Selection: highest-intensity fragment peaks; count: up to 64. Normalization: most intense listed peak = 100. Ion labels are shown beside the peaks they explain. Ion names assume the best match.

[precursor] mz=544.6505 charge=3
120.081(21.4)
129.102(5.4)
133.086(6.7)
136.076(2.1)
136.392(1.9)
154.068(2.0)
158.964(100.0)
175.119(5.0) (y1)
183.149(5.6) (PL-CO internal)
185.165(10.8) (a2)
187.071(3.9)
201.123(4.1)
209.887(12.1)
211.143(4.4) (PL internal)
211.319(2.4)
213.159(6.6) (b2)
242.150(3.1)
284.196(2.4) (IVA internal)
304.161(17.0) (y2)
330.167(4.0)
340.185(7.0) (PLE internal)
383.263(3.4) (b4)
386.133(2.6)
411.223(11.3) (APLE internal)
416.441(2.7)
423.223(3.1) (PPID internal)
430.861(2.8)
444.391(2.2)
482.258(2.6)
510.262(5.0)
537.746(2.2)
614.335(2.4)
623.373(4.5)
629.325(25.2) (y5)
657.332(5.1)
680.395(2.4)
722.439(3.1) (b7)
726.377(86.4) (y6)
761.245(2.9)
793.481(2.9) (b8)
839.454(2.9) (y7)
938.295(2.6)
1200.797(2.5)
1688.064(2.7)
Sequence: VIVAPLEAIPPIDER, probability 99%
Modified residues: none | Formula: C75H126N18O22 | Precursor mass error: +0.2 ppm | Bond coverage: 8 of 14 | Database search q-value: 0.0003 | Source protein: Cell division cycle protein 48 homolog AF_1297 (NCAV_1715, A0A2K5ATA1) | Residues: 97-111 | Organism: Candidatus Nitrosocaldus | Neutral mass: 1630.930 Da | Residues whose order the peaks leave open: V1-I2, V3-A4, P5-E7, P11-D13

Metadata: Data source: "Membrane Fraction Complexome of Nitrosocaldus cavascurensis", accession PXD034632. Sample species: Candidatus Nitrosocaldus cavascurensis. Sample conditions: material: cell membrane fraction; medium: freshwater medium with 1 mM ammonium chloride and 1 mM pyruvate; setting: bioreactor batch culture at 68 °C, pH 7.0; extract: n-dodecyl-beta-D-maltoside solubilized membrane proteins, blue-native PAGE gel bands. The protein sample was treated with trypsin for digestion. Instrument | Q Exactive HF. Where isotope peaks gave a fragment's charge, it was converted to its singly charged m/z.